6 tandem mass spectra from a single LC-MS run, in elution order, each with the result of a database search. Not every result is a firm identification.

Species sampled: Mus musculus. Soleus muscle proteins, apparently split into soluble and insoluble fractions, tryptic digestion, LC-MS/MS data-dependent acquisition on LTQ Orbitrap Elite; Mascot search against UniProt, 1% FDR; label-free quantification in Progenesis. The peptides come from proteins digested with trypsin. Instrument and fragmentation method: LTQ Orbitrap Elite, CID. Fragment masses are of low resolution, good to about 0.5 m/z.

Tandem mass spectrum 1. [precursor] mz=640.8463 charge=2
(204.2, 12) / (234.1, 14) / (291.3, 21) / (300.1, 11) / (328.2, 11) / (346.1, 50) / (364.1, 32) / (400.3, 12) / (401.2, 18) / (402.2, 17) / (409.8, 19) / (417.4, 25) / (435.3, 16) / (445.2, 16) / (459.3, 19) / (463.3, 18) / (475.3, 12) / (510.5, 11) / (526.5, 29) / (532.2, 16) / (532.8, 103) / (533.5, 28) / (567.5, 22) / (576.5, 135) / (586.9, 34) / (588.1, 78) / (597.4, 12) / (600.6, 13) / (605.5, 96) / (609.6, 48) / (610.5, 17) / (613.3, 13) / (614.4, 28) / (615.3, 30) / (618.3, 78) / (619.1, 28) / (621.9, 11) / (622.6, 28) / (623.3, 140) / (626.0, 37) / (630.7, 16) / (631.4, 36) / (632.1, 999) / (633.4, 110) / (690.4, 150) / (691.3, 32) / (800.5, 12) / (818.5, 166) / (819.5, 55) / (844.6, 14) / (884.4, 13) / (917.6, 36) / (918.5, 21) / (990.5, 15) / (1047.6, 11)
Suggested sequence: not identified

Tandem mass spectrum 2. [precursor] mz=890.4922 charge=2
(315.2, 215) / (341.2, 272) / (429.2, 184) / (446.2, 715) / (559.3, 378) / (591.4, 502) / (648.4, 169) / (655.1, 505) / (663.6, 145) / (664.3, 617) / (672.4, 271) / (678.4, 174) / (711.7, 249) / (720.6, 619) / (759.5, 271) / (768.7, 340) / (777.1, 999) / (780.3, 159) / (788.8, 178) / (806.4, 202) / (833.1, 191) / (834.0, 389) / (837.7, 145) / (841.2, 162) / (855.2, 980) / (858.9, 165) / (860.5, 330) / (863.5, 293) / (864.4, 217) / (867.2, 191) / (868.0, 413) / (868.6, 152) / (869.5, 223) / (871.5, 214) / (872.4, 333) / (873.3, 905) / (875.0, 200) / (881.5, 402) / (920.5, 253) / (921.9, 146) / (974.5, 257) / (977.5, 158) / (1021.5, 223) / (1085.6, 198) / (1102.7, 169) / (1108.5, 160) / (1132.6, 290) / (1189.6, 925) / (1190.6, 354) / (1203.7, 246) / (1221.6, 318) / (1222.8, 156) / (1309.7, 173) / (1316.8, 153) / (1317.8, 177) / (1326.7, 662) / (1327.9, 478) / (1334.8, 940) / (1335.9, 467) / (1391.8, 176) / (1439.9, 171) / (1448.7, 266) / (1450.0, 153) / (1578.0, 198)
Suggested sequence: unassigned

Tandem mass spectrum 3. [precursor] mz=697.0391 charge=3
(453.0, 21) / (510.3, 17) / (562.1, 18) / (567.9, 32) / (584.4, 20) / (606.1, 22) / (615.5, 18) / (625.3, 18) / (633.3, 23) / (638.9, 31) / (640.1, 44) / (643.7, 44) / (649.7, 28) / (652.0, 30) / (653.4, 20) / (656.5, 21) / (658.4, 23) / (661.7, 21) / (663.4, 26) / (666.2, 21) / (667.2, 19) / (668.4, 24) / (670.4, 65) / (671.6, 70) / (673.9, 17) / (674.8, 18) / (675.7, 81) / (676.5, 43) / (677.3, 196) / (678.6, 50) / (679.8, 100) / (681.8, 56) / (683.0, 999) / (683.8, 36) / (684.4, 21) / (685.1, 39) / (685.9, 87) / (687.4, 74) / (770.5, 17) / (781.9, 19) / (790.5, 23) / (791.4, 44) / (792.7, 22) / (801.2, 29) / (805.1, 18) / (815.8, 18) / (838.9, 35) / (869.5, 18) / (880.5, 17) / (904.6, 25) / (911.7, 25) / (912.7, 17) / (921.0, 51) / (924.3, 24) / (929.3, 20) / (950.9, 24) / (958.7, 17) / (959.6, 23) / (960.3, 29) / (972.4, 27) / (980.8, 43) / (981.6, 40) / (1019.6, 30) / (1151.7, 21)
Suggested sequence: K[+43.0058]ASEKLLGSIDIDHTQYK [0.30] / [+43.0058]-KASEKLLGSIDIDHTQYK [0.10]
Positional isomers that this scan does not fully resolve.
Marked peaks, taking the likeliest candidate:
791.4  y6
638.9  y11++
1019.6  y8
904.6  y7
924.3  y16++
959.6  y17++
658.4  y5-H2O

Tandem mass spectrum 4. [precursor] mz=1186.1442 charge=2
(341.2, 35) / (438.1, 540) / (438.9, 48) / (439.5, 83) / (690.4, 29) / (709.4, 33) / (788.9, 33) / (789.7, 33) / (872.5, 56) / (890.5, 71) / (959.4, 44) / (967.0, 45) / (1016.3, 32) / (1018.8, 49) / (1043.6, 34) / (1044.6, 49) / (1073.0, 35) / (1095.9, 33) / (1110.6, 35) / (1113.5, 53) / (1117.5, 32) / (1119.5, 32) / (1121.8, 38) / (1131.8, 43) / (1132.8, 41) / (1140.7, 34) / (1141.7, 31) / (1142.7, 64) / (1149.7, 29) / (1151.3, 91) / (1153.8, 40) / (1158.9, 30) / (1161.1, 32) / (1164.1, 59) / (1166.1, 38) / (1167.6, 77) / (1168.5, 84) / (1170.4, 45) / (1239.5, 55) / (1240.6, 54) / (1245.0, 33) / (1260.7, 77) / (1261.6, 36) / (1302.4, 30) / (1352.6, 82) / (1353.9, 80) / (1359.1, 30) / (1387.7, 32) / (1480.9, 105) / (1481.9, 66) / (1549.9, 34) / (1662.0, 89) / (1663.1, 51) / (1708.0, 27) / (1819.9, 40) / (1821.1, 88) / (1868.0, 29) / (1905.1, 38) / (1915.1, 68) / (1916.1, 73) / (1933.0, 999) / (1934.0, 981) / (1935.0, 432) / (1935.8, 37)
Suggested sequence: KVFEGETVKLEC[+57.0215]QISAIPPPK via the M+1 peak [0.99]
Elemental formula: C107H176N26O32S; Monoisotopic mass: 2369.2665 Da; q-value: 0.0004; Residues the ladder does not order: V2-E6, T7-V8, C12-I14, S15-A16, P19-K21
Marked peaks:
1933.0  b17
1934.0  b17 isotope
438.1  y4
1480.9  y13
1662.0  b14
1352.6  y12
1260.7  b11
890.5  b8
1915.1  b17-H2O
1481.9  y13 isotope
872.5  b8-H2O
1239.5  y11
1240.6  y11 isotope
1113.5  b10-H2O
1018.8  b9
1131.8  b10
1819.9  b16
1905.1  a17
1121.8  y20++
1261.6  b11 isotope
341.2  y3
1110.6  y10
709.4  y7
690.4  b6

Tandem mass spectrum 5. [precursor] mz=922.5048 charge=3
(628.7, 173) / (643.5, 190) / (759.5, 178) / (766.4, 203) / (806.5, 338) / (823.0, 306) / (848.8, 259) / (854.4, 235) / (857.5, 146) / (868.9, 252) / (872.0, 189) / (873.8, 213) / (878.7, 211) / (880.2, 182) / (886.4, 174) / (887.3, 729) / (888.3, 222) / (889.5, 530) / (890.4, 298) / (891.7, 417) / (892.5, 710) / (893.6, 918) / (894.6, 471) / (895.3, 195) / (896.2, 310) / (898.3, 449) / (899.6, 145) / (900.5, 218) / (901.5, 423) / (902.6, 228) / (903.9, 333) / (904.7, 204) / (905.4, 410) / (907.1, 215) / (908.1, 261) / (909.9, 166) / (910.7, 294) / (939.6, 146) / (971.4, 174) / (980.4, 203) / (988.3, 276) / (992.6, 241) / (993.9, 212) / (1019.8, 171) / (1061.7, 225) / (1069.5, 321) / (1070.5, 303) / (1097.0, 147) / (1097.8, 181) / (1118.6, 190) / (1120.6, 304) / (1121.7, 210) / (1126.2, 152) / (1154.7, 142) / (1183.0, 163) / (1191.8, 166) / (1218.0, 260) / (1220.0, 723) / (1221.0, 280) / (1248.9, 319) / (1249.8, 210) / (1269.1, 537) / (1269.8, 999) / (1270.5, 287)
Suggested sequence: VKVGNEYVTKGQNVQQVSYAIGALAK via the M+1 peak [0.55] / VKVGN[+0.9840]EYVTKGQNVQQVSYAIGALAK [0.15] / VKVGNEYVTKGQN[+0.9840]VQQVSYAIGALAK [0.10] / VKVGNEYVTKGQ[+0.9840]NVQQVSYAIGALAK [0.05]
Marked peaks, taking the likeliest candidate:
893.6  y9
887.3  b16++
1220.0  y23++
1269.1  y24++
889.5  b8
894.6  y9 isotope
806.5  y8
1069.5  y20++
1248.9  y12
823.0  b15++
1120.6  y11
890.4  b8 isotope
988.3  y19++
992.6  y10
1061.7  b19++
1249.8  y12 isotope
1121.7  y11 isotope
1118.6  b10
643.5  y7

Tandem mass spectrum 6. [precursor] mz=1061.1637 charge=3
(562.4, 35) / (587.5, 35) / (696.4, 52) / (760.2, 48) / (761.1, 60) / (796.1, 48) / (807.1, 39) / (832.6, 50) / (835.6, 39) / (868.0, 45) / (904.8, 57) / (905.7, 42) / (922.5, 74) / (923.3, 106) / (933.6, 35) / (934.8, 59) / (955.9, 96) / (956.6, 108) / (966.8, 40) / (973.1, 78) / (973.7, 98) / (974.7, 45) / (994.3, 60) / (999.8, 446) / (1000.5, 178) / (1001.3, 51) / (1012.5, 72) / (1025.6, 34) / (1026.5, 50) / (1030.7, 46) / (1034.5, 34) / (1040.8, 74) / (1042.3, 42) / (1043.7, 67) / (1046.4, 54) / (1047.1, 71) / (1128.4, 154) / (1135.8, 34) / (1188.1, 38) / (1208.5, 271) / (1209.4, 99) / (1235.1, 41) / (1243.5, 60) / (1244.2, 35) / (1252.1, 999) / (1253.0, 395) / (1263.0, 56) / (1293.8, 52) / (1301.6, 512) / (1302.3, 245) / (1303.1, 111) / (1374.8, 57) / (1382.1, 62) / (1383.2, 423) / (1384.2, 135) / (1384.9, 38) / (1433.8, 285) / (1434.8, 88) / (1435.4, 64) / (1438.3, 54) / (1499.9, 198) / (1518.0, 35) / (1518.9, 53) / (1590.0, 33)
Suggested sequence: AIMTYVSC[+57.0215]FYHAFAGAEQ[+0.9840]AETAANRIC[+57.0215]K [0.55] / AIMTYVSC[+57.0215]FYHAFAGAEQAETAAN[+0.9840]RIC[+57.0215]K [0.20]
Positional isomers that this scan does not fully resolve.
Marked peaks, taking the likeliest candidate:
1252.1  y22++
1301.6  y23++
999.8  y26+++
1383.2  y24++
1433.8  y25++
1208.5  y21++ or a10
1128.4  y20++
956.6  y25+++
973.7  y18++
904.8  y17++
1438.3  b26++
796.1  y15++
933.6  y8